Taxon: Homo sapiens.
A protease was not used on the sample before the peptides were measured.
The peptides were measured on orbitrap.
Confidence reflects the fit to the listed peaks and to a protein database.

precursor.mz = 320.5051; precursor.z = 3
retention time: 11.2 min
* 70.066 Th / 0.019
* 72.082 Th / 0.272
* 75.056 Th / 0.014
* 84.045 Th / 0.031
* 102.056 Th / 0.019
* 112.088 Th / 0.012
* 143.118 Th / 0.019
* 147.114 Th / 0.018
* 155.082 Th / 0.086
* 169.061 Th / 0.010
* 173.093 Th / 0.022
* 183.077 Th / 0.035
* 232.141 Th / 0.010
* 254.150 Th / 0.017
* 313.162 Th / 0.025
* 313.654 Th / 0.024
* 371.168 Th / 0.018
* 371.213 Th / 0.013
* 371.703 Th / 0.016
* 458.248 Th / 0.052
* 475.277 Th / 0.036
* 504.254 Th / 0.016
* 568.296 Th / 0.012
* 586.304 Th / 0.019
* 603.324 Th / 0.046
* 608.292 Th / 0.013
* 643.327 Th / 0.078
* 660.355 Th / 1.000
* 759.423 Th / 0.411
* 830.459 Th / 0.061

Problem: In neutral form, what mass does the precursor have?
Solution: The expression (m/z − 1.00728) × 3 evaluates to 958.493 Da.

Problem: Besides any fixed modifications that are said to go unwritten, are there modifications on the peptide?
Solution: The answer is no.

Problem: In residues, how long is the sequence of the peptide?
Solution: 9 residues in total.

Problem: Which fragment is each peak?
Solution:
72.082: imm. V
84.045: imm. E-H2O
102.056: a1
112.088: imm. R-NH3
173.093: a2
183.077: b2-H2O
232.141: y2
371.213: y3-NH3
371.703: y7-NH3 2+
458.248: y4-NH3
475.277: y4
586.304: y5-NH3
643.327: y6-NH3
660.355: y6
759.423: y7
830.459: y8

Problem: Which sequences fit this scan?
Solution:
- EAVGQSRGR 0.99